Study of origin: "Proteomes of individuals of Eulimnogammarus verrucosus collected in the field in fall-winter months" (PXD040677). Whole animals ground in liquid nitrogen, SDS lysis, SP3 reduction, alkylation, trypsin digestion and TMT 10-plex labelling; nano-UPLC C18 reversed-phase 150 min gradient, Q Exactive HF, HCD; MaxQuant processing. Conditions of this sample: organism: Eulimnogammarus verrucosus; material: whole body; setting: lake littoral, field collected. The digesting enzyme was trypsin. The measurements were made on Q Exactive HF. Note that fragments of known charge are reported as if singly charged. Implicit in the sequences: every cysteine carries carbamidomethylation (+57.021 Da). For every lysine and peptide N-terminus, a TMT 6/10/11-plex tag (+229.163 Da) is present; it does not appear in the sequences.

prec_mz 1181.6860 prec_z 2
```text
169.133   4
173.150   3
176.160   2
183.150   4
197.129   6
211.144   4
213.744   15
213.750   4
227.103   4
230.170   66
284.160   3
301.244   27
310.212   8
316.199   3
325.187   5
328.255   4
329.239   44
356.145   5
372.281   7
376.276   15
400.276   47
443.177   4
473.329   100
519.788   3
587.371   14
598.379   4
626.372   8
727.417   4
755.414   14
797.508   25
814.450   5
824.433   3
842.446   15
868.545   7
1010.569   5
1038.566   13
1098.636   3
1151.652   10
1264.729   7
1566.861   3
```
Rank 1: VAPEESPVLLTEAPLNPK - 99%
Formula: C102[13C]8H182N22[15N]2O32; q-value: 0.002
Peak assignments:
376.276 y1
473.329 y2
587.371 y3
797.508 y5
868.545 y6
1098.636 y8
329.239 b1
400.276 b2
626.372 b4
755.414 b5
842.446 b6
1038.566 b8
1151.652 b9
1264.729 b10
824.433 b6-H2O
301.244 a1
372.281 a2
598.379 a4
727.417 a5
814.450 a6
1010.569 a8
169.133 int. PV-CO
183.150 int. PL-CO
197.129 int. PV
211.144 int. PL
227.103 int. PE
284.160 int. SPV
310.212 int. PVL
325.187 int. PLN
356.145 int. PEE
443.177 int. PEES
230.170 tag ion